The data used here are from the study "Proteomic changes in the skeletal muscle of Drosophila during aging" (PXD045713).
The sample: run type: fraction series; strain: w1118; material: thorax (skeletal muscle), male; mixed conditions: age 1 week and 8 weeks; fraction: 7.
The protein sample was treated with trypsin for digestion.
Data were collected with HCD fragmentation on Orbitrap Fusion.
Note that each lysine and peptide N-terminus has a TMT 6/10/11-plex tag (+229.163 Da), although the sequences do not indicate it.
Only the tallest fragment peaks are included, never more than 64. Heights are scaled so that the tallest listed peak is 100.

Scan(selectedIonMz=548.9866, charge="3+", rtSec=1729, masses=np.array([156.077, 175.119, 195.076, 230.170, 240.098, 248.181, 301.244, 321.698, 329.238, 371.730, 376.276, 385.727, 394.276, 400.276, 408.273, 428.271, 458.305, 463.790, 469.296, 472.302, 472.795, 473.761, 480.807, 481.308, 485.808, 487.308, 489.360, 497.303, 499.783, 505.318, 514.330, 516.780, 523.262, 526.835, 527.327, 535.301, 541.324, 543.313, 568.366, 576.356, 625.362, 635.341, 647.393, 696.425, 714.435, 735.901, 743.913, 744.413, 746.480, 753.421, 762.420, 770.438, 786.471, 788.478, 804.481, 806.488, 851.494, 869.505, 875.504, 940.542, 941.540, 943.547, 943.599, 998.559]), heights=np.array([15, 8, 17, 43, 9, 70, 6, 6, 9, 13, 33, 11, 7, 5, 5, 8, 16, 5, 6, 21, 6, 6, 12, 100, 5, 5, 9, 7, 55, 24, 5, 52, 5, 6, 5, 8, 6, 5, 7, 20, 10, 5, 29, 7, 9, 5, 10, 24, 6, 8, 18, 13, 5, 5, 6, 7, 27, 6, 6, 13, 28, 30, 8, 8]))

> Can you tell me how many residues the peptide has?
10 residues.

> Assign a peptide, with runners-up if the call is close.
RQQQLDAAEK (prob. 99%)

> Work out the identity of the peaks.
{"376.276": "y1", "505.318": "y2", "576.356": "y3", "647.393": "y4", "762.420": "y5", "875.504": "y6", "514.330": "b2", "321.698": "b3^2+", "385.727": "b4^2+", "998.559": "b6", "499.783": "b6^2+", "535.301": "b7^2+", "635.341": "b9^2+", "487.308": "y2-H2O", "744.413": "y5-H2O", "497.303": "b2-NH3", "625.362": "b3-NH3", "753.421": "b4-NH3", "543.313": "precursor-NH3^3+", "230.170": "intact tag"}

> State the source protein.
GH02734p (CG32039-RA, B9EQT3), residues 57 to 66.

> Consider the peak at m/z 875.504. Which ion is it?
m/z 875.504 is y6: the last 6 residues (LDAAEK), charge 1+.

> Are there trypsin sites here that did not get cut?
Yes, 1; the enzyme did not cut after R1.

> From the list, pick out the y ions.
y1, y2, y3, y4, y5 and y6.